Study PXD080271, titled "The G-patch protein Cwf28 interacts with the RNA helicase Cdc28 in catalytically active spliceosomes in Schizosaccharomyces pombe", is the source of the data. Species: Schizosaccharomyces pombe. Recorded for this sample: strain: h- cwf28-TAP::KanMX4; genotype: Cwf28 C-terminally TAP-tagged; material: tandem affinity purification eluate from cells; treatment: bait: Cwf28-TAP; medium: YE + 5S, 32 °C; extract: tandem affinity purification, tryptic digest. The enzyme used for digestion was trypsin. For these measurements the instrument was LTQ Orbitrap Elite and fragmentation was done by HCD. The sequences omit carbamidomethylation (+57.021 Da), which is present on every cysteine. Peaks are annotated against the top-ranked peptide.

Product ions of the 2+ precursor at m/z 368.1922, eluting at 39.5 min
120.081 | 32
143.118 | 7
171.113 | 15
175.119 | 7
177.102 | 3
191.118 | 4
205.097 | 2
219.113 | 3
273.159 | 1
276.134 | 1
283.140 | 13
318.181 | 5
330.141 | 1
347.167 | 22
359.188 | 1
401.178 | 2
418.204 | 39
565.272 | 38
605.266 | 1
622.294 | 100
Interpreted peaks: 175.12 -> y1 +R | 347.17 -> y3 +GD | 418.20 -> y4 +A | 565.27 -> y5 +F | 283.14 -> y5++ | 622.29 -> y6 +G | 171.11 -> b2 +LG | 318.18 -> b3 +F | 330.14 -> y3-NH3 | 401.18 -> y4-NH3 | 605.27 -> y6-NH3 | 143.12 -> a2 | 359.19 -> parent-H2O++ | 177.10 -> GF-CO internal | 191.12 -> FA-CO internal | 205.10 -> GF internal | 219.11 -> FA internal | 276.13 -> GFA internal | 120.08 -> imm F
Peptide candidates:
- LGFAGDR | 99%
Modified residues: none | Precursor error: -1.8 ppm | Share of listed intensity explained: 100% | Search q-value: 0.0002 | Protein match: Pre-mRNA-splicing factor cdc5 (cdc5, P39964) | Position in protein: 330-336 | Neutral mass: 734.370 Da | Residues the ladder does not order: G5-D6